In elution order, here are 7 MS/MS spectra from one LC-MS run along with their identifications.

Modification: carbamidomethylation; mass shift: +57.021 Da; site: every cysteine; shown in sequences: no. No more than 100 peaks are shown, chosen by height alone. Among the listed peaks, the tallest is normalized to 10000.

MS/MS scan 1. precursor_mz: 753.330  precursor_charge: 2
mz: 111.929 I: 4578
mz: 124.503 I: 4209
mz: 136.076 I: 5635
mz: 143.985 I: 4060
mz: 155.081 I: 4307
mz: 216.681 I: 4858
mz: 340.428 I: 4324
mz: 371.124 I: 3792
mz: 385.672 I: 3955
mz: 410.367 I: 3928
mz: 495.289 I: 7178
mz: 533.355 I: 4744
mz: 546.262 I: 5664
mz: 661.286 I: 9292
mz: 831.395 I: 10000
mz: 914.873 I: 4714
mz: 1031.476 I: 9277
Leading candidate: SDSGGAAEAVDEANGR
Probability correct: 0.90
Fragment ions: 546.262 -> y5; 661.286 -> y6; 831.395 -> y8; 1031.476 -> y10

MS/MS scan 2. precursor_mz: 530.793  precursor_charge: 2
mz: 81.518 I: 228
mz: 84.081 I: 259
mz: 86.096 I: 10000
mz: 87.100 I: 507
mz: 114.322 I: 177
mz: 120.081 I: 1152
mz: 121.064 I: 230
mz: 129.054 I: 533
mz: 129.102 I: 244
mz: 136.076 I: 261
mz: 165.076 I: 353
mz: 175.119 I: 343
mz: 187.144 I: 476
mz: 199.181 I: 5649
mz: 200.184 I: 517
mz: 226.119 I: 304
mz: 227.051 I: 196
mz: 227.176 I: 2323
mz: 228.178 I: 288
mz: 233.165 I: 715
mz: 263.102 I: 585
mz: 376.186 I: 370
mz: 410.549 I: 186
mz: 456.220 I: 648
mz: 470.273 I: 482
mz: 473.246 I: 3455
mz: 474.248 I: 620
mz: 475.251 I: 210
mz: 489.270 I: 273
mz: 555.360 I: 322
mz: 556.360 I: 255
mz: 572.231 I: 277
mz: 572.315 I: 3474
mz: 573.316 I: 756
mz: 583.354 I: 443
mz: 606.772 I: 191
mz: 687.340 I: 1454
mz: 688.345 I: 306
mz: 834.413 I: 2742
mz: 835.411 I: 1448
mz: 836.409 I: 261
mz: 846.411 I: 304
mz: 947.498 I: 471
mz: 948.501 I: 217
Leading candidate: ILFDVPNSR
Probability correct: 0.99
Fragment ions: 86.096 -> immonium L/I; 87.100 -> immonium L/I iso1; 120.081 -> immonium F; 175.119 -> y1; 199.181 -> a2; 200.184 -> a2 iso1; 227.176 -> b2; 228.178 -> b2 iso1; 263.102 -> FD internal; 376.186 -> LFD internal; 456.220 -> y4-17; 473.246 -> y4; 474.248 -> y4 iso1; 475.251 -> LFDV internal; 489.270 -> b4; 572.315 -> y5; 573.316 -> y5 iso1; 687.340 -> y6; 688.345 -> y6 iso1; 834.413 -> y7; 835.411 -> y7 iso1; 836.409 -> y7 iso2; 947.498 -> y8; 948.501 -> y8 iso1

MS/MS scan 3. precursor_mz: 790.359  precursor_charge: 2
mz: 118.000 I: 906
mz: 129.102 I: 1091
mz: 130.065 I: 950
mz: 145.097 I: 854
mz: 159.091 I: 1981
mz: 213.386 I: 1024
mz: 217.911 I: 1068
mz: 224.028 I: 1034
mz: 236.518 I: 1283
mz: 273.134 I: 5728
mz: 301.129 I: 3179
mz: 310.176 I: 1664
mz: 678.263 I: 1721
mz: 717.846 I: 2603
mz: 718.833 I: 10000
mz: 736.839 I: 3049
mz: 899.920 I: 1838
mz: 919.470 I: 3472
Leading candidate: NWMNDPNGPMIYK
Probability correct: 0.90
Fragment ions: 129.102 -> y1-18; 159.091 -> immonium W; 273.134 -> a2; 301.129 -> b2; 310.176 -> y2; 919.470 -> y8

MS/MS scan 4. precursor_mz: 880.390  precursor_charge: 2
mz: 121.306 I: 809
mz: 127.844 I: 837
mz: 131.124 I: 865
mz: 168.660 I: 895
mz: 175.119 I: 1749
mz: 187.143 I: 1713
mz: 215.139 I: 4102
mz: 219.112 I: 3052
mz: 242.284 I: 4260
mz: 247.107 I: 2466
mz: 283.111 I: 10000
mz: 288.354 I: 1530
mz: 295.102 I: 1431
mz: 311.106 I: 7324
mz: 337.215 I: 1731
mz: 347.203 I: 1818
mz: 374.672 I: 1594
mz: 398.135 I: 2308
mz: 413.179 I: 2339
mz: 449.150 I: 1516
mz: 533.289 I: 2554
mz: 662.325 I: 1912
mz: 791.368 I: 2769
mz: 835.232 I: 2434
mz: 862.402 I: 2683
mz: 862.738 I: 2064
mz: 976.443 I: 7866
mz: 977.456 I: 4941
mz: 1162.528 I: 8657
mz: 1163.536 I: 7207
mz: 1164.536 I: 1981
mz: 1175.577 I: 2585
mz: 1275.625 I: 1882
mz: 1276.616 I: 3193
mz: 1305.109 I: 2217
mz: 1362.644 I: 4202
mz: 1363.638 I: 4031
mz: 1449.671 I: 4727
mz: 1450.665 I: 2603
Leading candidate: M(+15.99)YSSLWNAEEWATR
Probability correct: 0.99
Fragment ions: 175.119 -> y1; 247.107 -> b2-64; 283.111 -> a2; 311.106 -> b2; 347.203 -> y3; 398.135 -> b3; 662.325 -> y5; 791.368 -> y6; 862.402 -> y7; 976.443 -> y8; 1162.528 -> y9; 1163.536 -> y9 iso1; 1164.536 -> y9 iso2; 1362.644 -> y11; 1363.638 -> y11 iso1; 1449.671 -> y12; 1450.665 -> y12 iso1

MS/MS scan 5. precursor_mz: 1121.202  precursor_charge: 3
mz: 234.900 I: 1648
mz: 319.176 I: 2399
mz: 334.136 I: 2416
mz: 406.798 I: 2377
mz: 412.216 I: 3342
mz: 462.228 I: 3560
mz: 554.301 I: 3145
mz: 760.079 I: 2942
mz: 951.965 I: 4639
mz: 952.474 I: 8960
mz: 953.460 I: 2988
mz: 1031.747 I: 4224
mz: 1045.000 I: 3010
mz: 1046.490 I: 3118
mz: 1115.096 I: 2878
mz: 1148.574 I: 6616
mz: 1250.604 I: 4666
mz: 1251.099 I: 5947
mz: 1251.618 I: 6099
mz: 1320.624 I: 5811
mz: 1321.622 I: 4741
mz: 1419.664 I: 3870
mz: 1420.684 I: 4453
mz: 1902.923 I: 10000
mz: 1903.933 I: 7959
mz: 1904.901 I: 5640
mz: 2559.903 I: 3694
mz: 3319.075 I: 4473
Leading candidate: GFEAGGQNTPSNIWPWSIVGDHSSIYVATDR
Probability correct: 0.90
Fragment ions: 334.136 -> b3; 412.216 -> PSNI internal; 462.228 -> y4; 951.965 -> y17^2+; 952.474 -> y17^2+ iso1; 1045.000 -> y18^2+; 1148.574 -> y10; 1250.604 -> y22^2+; 1251.099 -> y22^2+ iso1; 1320.624 -> y12; 1321.622 -> y12 iso1; 1419.664 -> y13; 1902.923 -> y17; 1903.933 -> y17 iso1

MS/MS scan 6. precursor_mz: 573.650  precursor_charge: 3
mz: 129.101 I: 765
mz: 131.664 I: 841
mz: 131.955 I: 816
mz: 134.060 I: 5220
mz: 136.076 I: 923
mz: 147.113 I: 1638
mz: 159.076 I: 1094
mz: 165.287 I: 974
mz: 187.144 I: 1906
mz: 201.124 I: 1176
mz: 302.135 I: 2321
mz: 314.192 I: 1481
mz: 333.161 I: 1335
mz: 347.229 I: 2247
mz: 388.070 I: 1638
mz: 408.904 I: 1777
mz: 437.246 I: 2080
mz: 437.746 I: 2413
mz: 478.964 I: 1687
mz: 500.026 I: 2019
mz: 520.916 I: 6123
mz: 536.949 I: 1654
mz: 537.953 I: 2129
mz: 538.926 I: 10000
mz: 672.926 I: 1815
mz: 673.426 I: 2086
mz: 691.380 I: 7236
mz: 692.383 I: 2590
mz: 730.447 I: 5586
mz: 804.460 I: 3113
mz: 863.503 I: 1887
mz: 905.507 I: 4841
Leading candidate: GTQSVDILTLSAWSLK
Probability correct: 0.90
Fragment ions: 129.101 -> y1-18; 147.113 -> y1; 159.076 -> b2; 302.135 -> SVD internal; 347.229 -> y3; 691.380 -> y6; 692.383 -> y6 iso1; 804.460 -> y7; 905.507 -> y8

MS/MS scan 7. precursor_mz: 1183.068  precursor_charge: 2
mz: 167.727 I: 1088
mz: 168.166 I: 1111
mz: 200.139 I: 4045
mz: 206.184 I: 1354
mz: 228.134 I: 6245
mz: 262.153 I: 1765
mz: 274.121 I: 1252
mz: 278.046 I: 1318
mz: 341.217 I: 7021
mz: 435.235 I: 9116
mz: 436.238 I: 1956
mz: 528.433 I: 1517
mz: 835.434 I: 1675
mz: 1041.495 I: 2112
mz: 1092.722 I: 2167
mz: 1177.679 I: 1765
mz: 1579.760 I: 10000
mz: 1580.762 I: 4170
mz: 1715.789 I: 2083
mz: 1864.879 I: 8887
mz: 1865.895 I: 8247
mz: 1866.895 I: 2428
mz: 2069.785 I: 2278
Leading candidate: NLLCPSTPFFFNTLYDPYR
Probability correct: 0.90
Fragment ions: 200.139 -> a2; 228.134 -> b2; 274.121 -> LC internal; 341.217 -> b3; 435.235 -> y3; 436.238 -> y3 iso1; 1041.495 -> y8; 1579.760 -> y12; 1580.762 -> y12 iso1; 1864.879 -> y15; 1865.895 -> y15 iso1; 1866.895 -> y15 iso2

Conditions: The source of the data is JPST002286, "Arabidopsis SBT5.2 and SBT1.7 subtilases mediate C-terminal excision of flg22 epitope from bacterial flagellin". Apoplastic fluid or o-chlorophenol-extracted culture medium proteins (or gel pieces) reduced with TCEP, alkylated, Lys-C/trypsin digested, C18 desalted; flagellin digests extracted without trypsin. Nano-LC C18, Q Exactive DDA, HCD top10. Sample details: organism: Arabidopsis thaliana; strain: Columbia; material: native 2D gel piece of submerged culture medium; genotype: wild type; medium: B5 liquid medium with 1% sucrose; extract: in-gel Lys-C/trypsin digest. The proteins underwent trypsin digestion. Instrument and fragmentation method: Q Exactive, HCD.